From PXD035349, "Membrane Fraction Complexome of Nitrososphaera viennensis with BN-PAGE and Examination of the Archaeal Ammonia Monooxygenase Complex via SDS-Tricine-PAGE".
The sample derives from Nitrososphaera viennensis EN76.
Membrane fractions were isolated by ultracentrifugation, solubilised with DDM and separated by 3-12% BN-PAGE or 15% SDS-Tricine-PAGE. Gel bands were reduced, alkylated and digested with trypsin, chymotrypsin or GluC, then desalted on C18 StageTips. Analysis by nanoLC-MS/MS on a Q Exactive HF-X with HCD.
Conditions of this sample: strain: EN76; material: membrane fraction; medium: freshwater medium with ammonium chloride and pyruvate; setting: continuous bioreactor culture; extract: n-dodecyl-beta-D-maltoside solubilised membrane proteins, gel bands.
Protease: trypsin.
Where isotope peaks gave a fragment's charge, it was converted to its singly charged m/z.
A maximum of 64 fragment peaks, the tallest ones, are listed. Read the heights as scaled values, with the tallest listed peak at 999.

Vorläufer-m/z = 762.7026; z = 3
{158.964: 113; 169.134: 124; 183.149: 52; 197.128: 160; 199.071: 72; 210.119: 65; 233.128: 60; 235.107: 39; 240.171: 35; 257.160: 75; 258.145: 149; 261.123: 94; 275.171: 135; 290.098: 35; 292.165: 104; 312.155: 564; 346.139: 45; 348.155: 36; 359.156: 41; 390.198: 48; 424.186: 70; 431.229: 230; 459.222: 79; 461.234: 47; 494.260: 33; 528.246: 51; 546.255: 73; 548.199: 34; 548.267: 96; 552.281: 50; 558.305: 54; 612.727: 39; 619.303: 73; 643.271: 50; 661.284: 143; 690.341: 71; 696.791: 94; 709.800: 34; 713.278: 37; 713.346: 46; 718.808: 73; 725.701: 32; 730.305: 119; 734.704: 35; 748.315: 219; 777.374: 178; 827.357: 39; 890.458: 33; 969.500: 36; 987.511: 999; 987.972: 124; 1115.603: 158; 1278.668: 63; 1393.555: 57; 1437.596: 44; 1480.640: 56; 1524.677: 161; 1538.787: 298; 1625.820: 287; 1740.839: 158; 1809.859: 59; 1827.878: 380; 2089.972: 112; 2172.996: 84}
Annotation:
275.17 → y2 +QK
390.20 → y3 +D
461.23 → y4 +A
548.27 → y5 +S
619.30 → y6 +A
690.34 → y7 +A
777.37 → y8 +S
890.46 → y9 +I
987.51 → y10 +P
494.26 → y10^2+
1115.60 → y11 +K
558.31 → y11^2+
1278.67 → y12 +Y
1538.79 → y14 +PY
1625.82 → y15 +S
1740.84 → y16 +D
1827.88 → y17 +S
987.97 → y18^2+ +F
2089.97 → y19 +D
197.13 → b2 +[+26.0157]-LG
312.16 → b3 +D
459.22 → b4 +F
546.26 → b5 +S
661.28 → b6 +D
748.32 → b7 +S
257.16 → y2-H2O
258.15 → y2-NH3
969.50 → y10-H2O
1809.86 → y17-H2O
528.25 → b5-H2O
643.27 → b6-H2O
730.31 → b7-H2O
827.36 → b8-H2O
169.13 → a2
431.23 → a4
233.13 → PY-CO internal
235.11 → FS internal
261.12 → PY internal
290.10 → SDS internal
292.17 → YK internal
348.16 → SPY internal
424.19 → PYY internal
552.28 → PYYK internal
Peptide call: [+26.0157]-LGDFSDSPYYKPISAASADQK (90%)
Precursor mass error: +0.3 ppm | Source protein: Blue (Type 1) copper domain-containing protein (NVIE_029580, A0A060HUZ2) | Residues the ladder does not order: L1-G2, P8-Y9, Q20-K21